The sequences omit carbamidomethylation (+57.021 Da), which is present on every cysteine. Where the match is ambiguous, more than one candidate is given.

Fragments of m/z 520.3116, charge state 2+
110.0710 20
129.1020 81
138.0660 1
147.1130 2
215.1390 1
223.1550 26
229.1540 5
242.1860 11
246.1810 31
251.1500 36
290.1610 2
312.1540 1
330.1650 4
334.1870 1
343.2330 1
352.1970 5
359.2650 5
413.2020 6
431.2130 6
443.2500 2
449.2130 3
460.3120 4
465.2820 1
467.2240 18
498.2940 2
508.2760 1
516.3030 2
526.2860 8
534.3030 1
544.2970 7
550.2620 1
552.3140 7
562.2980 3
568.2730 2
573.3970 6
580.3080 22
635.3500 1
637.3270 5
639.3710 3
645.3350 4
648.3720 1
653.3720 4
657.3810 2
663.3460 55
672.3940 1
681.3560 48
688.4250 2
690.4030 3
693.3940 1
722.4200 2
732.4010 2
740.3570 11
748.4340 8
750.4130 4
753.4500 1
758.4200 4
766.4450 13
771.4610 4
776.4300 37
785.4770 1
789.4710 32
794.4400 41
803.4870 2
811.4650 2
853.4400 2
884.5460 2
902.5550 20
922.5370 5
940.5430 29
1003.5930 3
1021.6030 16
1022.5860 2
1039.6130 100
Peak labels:
246.1810,y2
359.2650,y3
460.3120,y4
573.3970,y5
688.4250,y6
789.4710,y7
902.5550,y8
251.1500,b2
352.1970,b3
467.2240,b4
580.3080,b5
681.3560,b6
794.4400,b7
922.5370,b8
229.1540,y2-NH3
771.4610,y7-H2O
884.5460,y8-H2O
334.1870,b3-H2O
449.2130,b4-H2O
562.2980,b5-H2O
663.3460,b6-H2O
776.4300,b7-H2O
223.1550,a2
552.3140,a5
766.4450,a7
1039.6130,prec
215.1390,internal LT
242.1860,internal LK
312.1540,internal LTD-H2O
330.1650,internal LTD
343.2330,internal TLK
431.2130,internal TDIT
443.2500,internal LTDI
110.0710,immonium H
Best candidate: HLTDITLKV (99%)
Modified residues: none
Elemental formula: C47H82N12O14
Monoisotopic mass: 1038.6073 Da
Precursor error: +1.3 ppm
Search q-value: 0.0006
Residues whose order the peaks leave open: none

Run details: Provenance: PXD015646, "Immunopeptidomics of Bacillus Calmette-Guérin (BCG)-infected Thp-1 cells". Recorded for this sample: organism: Homo sapiens infected with Mycobacterium bovis BCG; strain: THP-1; material: macrophage-like cells (PMA-differentiated); treatment: infection with BCG-GFP; extract: HLA class I-bound peptides (W6/32 immunoprecipitation); fraction: pooled even HPLC fractions. The analysis was done without digesting the sample with a protease. MS used: Orbitrap Fusion Lumos.